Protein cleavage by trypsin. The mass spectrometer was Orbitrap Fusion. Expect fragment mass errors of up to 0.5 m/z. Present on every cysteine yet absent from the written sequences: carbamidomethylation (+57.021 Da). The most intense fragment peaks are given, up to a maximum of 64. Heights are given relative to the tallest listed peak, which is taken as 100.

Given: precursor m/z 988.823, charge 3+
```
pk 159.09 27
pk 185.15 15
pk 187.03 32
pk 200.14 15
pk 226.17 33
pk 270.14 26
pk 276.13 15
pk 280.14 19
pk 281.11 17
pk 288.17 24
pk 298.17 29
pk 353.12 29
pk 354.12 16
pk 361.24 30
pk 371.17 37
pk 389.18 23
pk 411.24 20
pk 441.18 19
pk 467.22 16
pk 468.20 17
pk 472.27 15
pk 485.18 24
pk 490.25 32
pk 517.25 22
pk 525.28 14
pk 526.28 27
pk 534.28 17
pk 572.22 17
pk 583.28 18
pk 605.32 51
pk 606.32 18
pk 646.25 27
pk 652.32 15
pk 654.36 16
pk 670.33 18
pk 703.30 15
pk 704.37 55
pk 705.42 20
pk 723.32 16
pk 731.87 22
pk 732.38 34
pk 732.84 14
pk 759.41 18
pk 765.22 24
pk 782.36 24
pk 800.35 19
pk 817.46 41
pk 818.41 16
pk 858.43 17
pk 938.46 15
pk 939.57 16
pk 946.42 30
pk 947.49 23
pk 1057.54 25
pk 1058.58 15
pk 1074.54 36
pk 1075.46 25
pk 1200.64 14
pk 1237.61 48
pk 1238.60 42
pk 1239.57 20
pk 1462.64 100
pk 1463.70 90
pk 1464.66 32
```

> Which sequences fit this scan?
DATTNPSLITAAAQM[Oxidation]PQYQEIVDETLK
ID confidence: 99%
Runners-up: none in contention

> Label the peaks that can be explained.
y3 at 361.24; y4 at 490.25; y5 at 605.32; y6 at 704.37; y7 at 817.46; y8 at 946.42; y9 at 1074.54; y10 at 1237.61; y12 at 1462.64; y12(2+) at 731.87; b2 at 187.03; b3 at 288.17; b4 at 389.18; y4-H2O at 472.27; b3-H2O at 270.14; b4-H2O at 371.17; b5-H2O at 485.18; b6-NH3 at 583.28; b8-H2O at 782.36; a2 at 159.09; a6 at 572.22; b8 or b16(2+) at 800.35; y9-NH3 or a11 at 1057.54; y5 isotope at 606.32; y6 isotope at 705.42; y7 isotope at 818.41; y8 isotope at 947.49; y9 isotope at 1075.46; y10 isotope at 1238.60; y12 isotope at 1463.70

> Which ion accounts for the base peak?
m/z 1462.64 is identified as y12, representing the last 12 residues (PQYQEIVDETLK), charge 1+.

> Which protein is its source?
Transaldolase (tal, Q119R0), residues 32 to 58.

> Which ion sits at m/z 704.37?
m/z 704.37 is assigned as y6, that is, the last 6 residues (VDETLK), charge 1+.

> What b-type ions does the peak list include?
b2, b3 and b4.